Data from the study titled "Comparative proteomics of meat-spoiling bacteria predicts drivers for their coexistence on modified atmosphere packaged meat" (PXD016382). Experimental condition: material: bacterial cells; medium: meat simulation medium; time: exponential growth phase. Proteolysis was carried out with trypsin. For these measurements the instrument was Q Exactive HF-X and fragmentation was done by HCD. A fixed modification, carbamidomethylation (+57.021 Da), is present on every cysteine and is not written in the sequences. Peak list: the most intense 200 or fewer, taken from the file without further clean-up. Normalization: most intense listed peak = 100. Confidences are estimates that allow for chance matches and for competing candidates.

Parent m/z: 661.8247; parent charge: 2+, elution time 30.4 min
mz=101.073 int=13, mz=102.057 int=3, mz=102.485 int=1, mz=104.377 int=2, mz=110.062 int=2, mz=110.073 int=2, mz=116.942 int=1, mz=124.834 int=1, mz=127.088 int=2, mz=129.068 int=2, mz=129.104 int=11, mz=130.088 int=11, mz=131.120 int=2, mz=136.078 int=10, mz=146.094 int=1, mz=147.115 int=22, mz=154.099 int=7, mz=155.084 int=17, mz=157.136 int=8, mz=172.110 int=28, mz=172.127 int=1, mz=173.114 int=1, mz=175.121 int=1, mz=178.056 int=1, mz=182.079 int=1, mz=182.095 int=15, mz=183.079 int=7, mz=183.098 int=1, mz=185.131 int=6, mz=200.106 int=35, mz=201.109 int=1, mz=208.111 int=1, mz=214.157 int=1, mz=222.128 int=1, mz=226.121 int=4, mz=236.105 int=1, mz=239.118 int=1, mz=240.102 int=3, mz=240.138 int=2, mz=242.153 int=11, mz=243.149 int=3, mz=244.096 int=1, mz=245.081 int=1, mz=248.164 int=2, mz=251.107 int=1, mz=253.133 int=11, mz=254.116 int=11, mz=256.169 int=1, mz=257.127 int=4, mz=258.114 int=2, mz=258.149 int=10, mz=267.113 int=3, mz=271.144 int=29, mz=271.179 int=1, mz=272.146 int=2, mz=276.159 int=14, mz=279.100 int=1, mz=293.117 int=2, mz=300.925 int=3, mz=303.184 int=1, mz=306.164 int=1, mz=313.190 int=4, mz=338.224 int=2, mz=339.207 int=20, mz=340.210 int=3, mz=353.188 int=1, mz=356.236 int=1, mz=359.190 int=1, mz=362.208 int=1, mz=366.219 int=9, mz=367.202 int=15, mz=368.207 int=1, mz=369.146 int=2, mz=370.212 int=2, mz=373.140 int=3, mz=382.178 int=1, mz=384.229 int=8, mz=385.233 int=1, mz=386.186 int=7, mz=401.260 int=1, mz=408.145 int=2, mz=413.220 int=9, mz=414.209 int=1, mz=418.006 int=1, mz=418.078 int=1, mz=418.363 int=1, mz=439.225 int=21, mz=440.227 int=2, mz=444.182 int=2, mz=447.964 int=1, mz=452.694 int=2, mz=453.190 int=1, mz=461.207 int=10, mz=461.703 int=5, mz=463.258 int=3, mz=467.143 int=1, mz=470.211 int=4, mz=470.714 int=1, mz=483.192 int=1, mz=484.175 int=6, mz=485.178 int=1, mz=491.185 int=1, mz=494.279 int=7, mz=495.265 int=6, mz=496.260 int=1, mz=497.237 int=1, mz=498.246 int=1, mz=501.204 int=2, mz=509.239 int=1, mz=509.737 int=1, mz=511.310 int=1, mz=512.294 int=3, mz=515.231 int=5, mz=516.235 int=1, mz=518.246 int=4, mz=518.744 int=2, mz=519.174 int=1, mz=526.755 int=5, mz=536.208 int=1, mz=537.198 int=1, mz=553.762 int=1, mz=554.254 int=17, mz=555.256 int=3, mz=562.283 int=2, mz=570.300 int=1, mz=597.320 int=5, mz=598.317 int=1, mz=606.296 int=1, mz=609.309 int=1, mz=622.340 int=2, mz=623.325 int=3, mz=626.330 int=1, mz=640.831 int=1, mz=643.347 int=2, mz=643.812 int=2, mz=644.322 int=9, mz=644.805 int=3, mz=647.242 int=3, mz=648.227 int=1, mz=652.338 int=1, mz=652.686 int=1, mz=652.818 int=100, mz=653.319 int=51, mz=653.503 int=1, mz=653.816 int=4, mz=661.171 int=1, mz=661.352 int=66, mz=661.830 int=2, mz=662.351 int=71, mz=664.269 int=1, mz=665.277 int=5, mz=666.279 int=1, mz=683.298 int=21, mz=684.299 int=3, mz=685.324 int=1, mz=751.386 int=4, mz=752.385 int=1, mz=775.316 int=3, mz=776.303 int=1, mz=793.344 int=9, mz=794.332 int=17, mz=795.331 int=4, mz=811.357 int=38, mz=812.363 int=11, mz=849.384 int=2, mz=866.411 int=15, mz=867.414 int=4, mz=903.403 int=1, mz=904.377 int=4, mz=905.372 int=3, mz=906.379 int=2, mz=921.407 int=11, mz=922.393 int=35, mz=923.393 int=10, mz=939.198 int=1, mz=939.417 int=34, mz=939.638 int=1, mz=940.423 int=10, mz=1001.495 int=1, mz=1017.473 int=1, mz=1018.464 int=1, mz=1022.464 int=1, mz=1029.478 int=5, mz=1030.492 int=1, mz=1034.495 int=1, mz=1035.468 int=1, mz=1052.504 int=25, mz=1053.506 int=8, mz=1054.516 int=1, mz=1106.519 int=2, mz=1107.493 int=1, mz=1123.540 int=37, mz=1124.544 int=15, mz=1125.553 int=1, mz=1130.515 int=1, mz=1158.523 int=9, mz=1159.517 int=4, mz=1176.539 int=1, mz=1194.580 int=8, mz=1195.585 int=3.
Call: QAALQQEDYEK
Reliability: 99%
Theoretical neutral mass: 1321.6150 Da | Matched intensity: 72% | Species: Carnobacterium maltaromaticum | Stretches of unproven order: none
Peak identities: a1 at 101.073; imm(E) at 102.057; y1-H2O at 129.104; y1-NH3 at 130.088; imm(Y) at 136.078; y1 at 147.115; int(AL-CO) at 157.136; a2 at 172.110; a2 M+1 at 173.114; b2-H2O at 182.095; b2-NH3 at 183.079; b2-H2O M+1 at 183.098; int(AL) at 185.131; b2 at 200.106; b2 M+1 at 201.109; int(LQ-CO) at 214.157; int(QE-H2O) at 240.102; int(LQ) at 242.153; a3 at 243.149; int(ED) at 245.081; int(DY-CO) at 251.107; b3-H2O at 253.133; b3-NH3 at 254.116; int(AAL) at 256.169; int(QQ) at 257.127; int(QE) at 258.114; y2-H2O at 258.149; b3 at 271.144; b3 M+1 at 272.146; y2 at 276.159; int(DY) at 279.100; int(YE) at 293.117; int(ALQ) at 313.190; a4 at 356.236; b4-H2O at 366.219; b4-NH3 at 367.202; b4-NH3 M+1 at 368.207; int(LQQ) at 370.212; int(QED) at 373.140; b4 at 384.229; b4 M+1 at 385.233; int(EDY) at 408.145; y3 at 439.225; y3 M+1 at 440.227; y7-H2O 2+ at 461.207; y7-NH3 2+ at 461.703; y7 2+ at 470.211; y7 2+ M+1 at 470.714; b5-H2O at 494.279; b5-NH3 at 495.265; int(QQED) at 501.204; b5 at 512.294; y8-NH3 2+ at 518.246; y8-NH3 2+ M+1 at 518.744; y8 2+ at 526.755; int(QEDY) at 536.208; y9-NH3 2+ at 553.762; y4 at 554.254; y4 M+1 at 555.256; b6-H2O at 622.340; b6-NH3 at 623.325; p-H2O 2+ at 652.818; p-H2O 2+ M+1 at 653.319; p-H2O 2+ M+2 at 653.816; y5 at 683.298; y5 M+1 at 684.299; b7-H2O at 751.386; b7-H2O M+1 at 752.385; y6-H2O at 793.344; y6-NH3 at 794.332; y6-NH3 M+1 at 795.331; y6 at 811.357; y6 M+1 at 812.363; b8-H2O at 866.411; b8-H2O M+1 at 867.414; y7-H2O at 921.407; y7-NH3 at 922.393; y7-NH3 M+1 at 923.393; y7 at 939.417; y7 M+1 at 940.423; b9-H2O at 1029.478; y8-H2O at 1034.495; y8-NH3 at 1035.468; y8 at 1052.504; y8 M+1 at 1053.506; y8 M+2 at 1054.516; y9-NH3 at 1106.519; y9 at 1123.540; y9 M+1 at 1124.544; y9 M+2 at 1125.553; b10-H2O at 1158.523; b10-H2O M+1 at 1159.517; b10 at 1176.539; y10 at 1194.580; y10 M+1 at 1195.585